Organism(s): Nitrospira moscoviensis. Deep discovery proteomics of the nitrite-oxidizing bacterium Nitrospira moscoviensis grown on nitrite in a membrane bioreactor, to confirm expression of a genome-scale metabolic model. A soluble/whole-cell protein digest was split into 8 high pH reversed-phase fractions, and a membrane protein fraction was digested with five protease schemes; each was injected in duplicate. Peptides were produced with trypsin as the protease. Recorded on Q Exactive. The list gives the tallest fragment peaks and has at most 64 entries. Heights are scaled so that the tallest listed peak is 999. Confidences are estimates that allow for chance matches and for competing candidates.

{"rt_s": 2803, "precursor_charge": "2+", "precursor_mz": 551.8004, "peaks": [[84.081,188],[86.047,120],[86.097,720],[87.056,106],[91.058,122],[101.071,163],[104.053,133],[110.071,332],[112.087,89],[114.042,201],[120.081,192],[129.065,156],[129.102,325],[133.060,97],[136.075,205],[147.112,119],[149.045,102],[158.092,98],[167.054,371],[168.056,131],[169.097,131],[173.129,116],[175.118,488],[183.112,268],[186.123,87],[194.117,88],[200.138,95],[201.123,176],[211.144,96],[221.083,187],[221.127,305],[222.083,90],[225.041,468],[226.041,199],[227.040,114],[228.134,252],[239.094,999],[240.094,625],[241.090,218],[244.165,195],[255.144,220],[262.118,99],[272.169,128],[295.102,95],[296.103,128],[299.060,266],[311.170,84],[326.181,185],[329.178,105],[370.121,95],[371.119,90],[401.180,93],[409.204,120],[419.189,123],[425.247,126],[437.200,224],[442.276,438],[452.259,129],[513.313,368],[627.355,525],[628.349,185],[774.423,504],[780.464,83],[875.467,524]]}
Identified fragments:
| m/z | ion |
|---|---|
| 86.097 | immonium L/I |
| 87.056 | immonium N |
| 101.071 | a2 |
| 112.087 | immonium R-NH3 |
| 120.081 | immonium F |
| 129.065 | b2 |
| 158.092 | y1-NH3 |
| 175.118 | y1 |
| 200.138 | a3 |
| 228.134 | b3 |
| 311.170 | b4-H2O |
| 329.178 | b4 |
| 425.247 | y4-NH3 |
| 442.276 | y4 |
| 513.313 | y5 |
| 627.355 | y6 |
| 774.423 | y7 |
| 875.467 | y8 |
Candidate: GAVTFNAPLGR (high, 99%)
Matched intensity: 36%
Bond coverage: 7 of 10
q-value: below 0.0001
Species: Nitrospira moscoviensis
Measured neutral mass: 1101.586 Da
Order not fixed by the main ion series: G1-A2, P8-G10